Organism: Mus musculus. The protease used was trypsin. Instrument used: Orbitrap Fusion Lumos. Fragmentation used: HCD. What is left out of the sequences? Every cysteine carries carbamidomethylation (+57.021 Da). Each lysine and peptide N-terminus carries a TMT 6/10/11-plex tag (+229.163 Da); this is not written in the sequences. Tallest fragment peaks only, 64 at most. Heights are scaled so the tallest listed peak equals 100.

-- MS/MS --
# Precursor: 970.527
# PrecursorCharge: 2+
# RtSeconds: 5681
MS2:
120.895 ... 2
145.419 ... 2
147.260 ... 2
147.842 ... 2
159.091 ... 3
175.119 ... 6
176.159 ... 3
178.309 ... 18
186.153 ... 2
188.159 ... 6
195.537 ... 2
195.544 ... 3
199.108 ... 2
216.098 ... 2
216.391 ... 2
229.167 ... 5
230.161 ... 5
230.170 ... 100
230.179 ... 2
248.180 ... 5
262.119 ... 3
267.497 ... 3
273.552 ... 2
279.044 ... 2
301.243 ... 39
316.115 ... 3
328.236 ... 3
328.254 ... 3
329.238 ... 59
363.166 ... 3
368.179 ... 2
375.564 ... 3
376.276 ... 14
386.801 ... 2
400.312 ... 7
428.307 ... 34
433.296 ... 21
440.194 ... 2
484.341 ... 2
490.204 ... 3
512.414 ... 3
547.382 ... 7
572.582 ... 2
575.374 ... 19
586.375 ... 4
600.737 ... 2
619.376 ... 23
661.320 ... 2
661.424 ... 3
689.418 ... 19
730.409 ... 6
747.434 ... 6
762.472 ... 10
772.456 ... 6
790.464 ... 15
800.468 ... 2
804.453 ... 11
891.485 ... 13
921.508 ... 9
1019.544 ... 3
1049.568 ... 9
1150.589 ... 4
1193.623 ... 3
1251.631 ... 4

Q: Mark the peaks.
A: 376.28 -> y1 +K; 433.30 -> y2 +G; 619.38 -> y3 +W; 747.43 -> y4 +Q; 804.45 -> y5 +G; 891.49 -> y6 +S; 1019.54 -> y7 +Q; 1150.59 -> y8 +M; 1251.63 -> y9 +T; 329.24 -> b1 +V; 428.31 -> b2 +V; 575.37 -> b3 +F; 689.42 -> b4 +N; 790.46 -> b5 +T; 921.51 -> b6 +M; 1049.57 -> b7 +Q; 1193.62 -> b9 +SG; 730.41 -> y4-NH3; 772.46 -> b5-H2O; 301.24 -> a1; 400.31 -> a2; 547.38 -> a3; 661.42 -> a4; 762.47 -> a5; 216.10 -> internal NT; 262.12 -> internal FN; 363.17 -> internal FNT; 159.09 -> immonium W; 230.17 -> intact tag

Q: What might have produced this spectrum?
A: {"VVFNTMQSGQWGK": "99%"}

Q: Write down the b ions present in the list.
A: b1, b2, b3, b4, b5, b6, b7 and b9.

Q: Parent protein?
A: Galectin-4 (Lgals4, Q8K419), residues 74 to 86.